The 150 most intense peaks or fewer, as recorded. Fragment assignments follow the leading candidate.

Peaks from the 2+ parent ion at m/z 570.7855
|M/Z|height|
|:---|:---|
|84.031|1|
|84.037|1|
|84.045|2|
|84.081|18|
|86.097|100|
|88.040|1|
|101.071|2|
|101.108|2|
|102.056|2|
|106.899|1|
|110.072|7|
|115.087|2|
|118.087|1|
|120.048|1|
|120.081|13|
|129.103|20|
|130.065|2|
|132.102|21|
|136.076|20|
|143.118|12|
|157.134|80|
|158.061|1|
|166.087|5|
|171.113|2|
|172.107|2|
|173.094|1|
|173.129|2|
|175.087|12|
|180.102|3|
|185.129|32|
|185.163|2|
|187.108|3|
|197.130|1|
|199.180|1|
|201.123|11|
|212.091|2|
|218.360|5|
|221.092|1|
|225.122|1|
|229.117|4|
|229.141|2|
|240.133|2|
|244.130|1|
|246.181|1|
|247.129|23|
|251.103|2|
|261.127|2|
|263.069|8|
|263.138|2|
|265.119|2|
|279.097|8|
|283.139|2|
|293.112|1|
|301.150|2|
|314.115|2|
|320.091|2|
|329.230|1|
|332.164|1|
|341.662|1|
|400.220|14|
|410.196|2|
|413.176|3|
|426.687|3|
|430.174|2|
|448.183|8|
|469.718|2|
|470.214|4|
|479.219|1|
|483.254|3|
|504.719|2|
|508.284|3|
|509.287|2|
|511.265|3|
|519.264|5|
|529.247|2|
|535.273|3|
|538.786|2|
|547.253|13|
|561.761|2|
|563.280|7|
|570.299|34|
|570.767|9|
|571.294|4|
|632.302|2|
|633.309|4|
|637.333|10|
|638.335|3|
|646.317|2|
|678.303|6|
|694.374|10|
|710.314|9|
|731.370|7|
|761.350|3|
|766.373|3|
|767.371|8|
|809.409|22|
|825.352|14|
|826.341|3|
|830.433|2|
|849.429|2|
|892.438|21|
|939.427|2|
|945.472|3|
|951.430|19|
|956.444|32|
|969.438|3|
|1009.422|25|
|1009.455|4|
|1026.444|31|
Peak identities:
mz,ion
86.097,Imm-L/I
157.134,a2
185.129,b2
956.444,y8
247.129,y2
809.409,y7
132.102,y1
892.438,y8-64
136.076,Imm-Y
84.081,Imm-K-17
400.220,internal-DGKV
694.374,y6
279.097,internal-YD
263.069,internal-M(+15.99)D
731.370,b7
470.214,y8-17^2
229.117,y2-18
1009.455,b9
535.273,y9^2
945.472,b9-64
320.091,internal-M(+15.99)DG
469.718,y8-18^2
410.196,y3
939.427,y8-17
101.108,Imm-K
538.786,precursor-64^2
301.150,internal-DGK
632.302,b6
251.103,internal-YD-28
263.138,internal-VY
261.127,internal-LM(+15.99)
88.040,Imm-D
332.164,b3
Possible peptides: {"ALM(+15.99)DGKVYDI": "secure"}
PTMs: oxidation on M3
Matched intensity: 54%
Cleavages seen: 8 of 9
Protein: DnaJ homolog subfamily C member 14 (DNAJC14, Q6Y2X3)
Taxon: Homo sapiens
Residues the ladder does not order: G5-K6

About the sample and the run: The sample was prepared from Homo sapiens. Sample conditions: extract: MHC class I immunoprecipitated peptides. The peptides were analyzed without enzymatic digestion. Note that the instrument was orbitrap.